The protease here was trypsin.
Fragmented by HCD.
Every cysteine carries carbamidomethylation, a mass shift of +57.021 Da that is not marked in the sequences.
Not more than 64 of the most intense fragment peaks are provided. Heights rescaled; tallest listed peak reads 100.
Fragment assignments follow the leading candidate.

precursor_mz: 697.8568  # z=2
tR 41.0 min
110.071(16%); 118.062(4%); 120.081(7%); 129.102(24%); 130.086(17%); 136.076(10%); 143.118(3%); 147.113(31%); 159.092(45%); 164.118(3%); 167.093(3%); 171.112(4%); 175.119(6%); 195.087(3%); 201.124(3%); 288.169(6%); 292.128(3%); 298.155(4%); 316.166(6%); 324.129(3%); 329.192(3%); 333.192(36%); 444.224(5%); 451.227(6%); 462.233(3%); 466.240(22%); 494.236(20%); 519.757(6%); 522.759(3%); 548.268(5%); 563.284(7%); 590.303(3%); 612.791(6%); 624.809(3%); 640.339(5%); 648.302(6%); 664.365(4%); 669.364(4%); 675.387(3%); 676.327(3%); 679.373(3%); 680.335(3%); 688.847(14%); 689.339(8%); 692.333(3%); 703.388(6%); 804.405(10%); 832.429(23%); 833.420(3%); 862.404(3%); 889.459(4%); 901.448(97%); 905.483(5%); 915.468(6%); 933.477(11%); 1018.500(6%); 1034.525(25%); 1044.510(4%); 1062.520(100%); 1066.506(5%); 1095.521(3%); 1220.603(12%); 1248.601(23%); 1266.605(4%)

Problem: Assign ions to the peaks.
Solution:
ion	m/z
y1 +K	147.113
y2 +W	333.192
y3 +E	462.233
y4 +T	563.284
b3 +ATR	329.192
b5 +FN	590.303
b6 +L	703.388
b7 +E	832.429
b8 +T	933.477
b9 +E	1062.520
b10 +W	1248.601
b10²⁺	624.809
y1-H2O	129.102
y1-NH3	130.086
y2-NH3	316.166
y3-H2O	444.224
y7-H2O	901.448
y7-H2O²⁺	451.227
b8-H2O	915.468
b9-H2O	1044.510
b9-H2O²⁺	522.759
a8	905.483
a9	1034.525
a10	1220.603
parent-H2O²⁺	688.847
parent-NH3²⁺	689.339
imm. F	120.081
imm. W	159.092

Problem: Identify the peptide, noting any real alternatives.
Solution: ATRFNLETEWK [very high]